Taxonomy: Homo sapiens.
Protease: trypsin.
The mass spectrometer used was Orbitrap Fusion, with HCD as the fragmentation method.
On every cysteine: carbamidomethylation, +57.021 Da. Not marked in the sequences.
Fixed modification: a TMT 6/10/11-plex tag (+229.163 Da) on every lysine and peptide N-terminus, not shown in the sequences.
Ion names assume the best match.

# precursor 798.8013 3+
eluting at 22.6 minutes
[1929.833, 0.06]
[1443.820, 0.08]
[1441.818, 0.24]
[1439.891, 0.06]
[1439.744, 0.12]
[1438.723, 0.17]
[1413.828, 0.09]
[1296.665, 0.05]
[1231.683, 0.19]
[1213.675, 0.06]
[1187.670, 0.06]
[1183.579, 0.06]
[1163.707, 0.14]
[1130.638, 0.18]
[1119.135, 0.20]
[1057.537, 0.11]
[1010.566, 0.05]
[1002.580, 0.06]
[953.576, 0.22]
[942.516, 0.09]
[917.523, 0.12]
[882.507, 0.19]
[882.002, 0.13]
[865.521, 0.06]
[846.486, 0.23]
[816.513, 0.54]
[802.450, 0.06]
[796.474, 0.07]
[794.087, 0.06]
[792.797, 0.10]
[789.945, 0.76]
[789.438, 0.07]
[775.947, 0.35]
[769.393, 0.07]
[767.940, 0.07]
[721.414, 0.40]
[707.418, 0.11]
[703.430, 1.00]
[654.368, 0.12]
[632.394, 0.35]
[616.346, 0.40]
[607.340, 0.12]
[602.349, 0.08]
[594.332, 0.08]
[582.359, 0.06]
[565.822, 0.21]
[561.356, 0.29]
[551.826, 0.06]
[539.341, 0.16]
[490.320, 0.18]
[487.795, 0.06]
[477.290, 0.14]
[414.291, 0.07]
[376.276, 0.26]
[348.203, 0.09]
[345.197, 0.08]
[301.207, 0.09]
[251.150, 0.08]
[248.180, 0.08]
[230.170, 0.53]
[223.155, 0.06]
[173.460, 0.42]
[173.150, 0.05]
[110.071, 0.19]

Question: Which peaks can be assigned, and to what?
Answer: 110.071 is Imm-H, 223.155 is int(LH-CO), 230.170 is whole tag, 251.150 is int(LH), 345.197 is b1, 348.203 is int(PLH), 376.276 is y1, 477.290 is y7++, 490.320 is y2, 561.356 is y3, 565.822 is b5++, 582.359 is y9++, 607.340 is b6-H2O++, 616.346 is b6++, 632.394 is y4, 703.430 is y5, 721.414 is b8++, 789.945 is b9++, 792.797 is p-H2O+++, 846.486 is b10++, 882.002 is b11++, 882.507 is b11++ isotope, 917.523 is b12++, 953.576 is y7, 1002.580 is b4, 1130.638 is b5, 1163.707 is y9, 1213.675 is b6-H2O, 1231.683 is b6, 1413.828 is a8, 1441.818 is b8

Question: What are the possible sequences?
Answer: DKNWQTPLHIAAANK
Est. probability: 98%
Next best: none close

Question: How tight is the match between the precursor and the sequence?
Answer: By calculation the m/z is 798.8002, which means an error of +1.4 ppm.